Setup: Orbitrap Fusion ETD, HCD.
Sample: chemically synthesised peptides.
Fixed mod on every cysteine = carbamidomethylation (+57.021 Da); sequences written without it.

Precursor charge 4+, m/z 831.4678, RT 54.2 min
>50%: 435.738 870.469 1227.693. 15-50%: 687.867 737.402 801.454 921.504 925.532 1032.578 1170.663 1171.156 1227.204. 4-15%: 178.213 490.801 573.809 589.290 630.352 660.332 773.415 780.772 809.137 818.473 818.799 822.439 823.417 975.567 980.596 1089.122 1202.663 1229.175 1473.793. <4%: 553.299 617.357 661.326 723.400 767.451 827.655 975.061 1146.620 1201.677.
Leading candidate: KPIQEPEVPQIDVPNLKPIFGIPLADAVER [90%]
Modifications: none | Molecular formula: C153H248N38O44 | Theoretical neutral mass: 3321.8337 Da | Error: +2.5 ppm | Share of listed intensity explained: 93% | Measured neutral mass: 3321.842 Da
Ions assigned: 435.738 -> y8++, 553.299 -> int. PQIDV, 573.809 -> b10++, 589.290 -> y5, 617.357 -> y17+++, 630.352 -> b11++, 660.332 -> y6, 661.326 -> y6 isotope, 687.867 -> b12++, 737.402 -> b13++, 773.415 -> y7, 780.772 -> b21+++, 801.454 -> y22+++, 818.473 -> b22+++, 818.799 -> b22+++ isotope, 822.439 -> b7, 870.469 -> y8, 921.504 -> b8, 925.532 -> y17++, 975.061 -> y18++, 975.567 -> y18++ isotope, 1032.578 -> y19++, 1089.122 -> y20++, 1146.620 -> b10, 1170.663 -> b21++, 1171.156 -> b21++ isotope, 1201.677 -> y22++, 1227.204 -> b22++, 1227.693 -> b22++ isotope, 1473.793 -> b13